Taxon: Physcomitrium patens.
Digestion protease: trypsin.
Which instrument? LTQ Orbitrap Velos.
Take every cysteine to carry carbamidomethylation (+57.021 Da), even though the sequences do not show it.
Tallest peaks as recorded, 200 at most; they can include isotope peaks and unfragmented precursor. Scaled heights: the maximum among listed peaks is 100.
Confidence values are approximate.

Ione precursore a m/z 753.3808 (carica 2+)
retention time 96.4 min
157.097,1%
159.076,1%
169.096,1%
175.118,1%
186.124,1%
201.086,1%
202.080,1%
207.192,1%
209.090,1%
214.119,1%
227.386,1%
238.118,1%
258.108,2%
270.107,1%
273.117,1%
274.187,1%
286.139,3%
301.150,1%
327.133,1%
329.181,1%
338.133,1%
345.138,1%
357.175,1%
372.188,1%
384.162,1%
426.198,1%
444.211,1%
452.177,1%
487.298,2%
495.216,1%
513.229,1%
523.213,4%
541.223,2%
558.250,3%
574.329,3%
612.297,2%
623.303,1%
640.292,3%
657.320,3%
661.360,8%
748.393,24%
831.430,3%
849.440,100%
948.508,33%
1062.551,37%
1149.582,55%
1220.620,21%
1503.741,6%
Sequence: VGEASNVTSSSGGVVR - confident, 99%
Modified residues: none
Molecular formula: C60H104N20O25
Calculated mass: 1504.7481 Da
Precursor error: -0.7 ppm
Matched intensity: 94%
Cleavages seen: 12 of 15
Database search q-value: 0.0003
Precursor neutral mass: 1504.747 Da
Residues the ladder does not order: V1-G2, G12-V14
Assignments: 849.440 = y9, 1149.582 = y12, 1062.551 = y11, 948.508 = y10, 748.393 = y8, 1220.620 = y13, 661.360 = y7, 574.329 = y6, 657.320 = b7, 831.430 = y9-H2O, 558.250 = b6, 640.292 = b7-NH3, 286.139 = b3, 541.223 = b6-NH3, 487.298 = y5, 258.108 = internal-GEA, 357.175 = b4, 426.198 = b5-H2O, 157.097 = b2, 444.211 = b5, 372.188 = internal-ASNV, 175.118 = y1, 345.138 = internal-GEAS, 301.150 = internal-SNV, 201.086 = internal-EA, 329.181 = a4, 274.187 = y2, 273.117 = internal-ASN, 202.080 = internal-SN, 214.119 = internal-NV, 159.076 = internal-AS, 186.124 = internal-NV-CO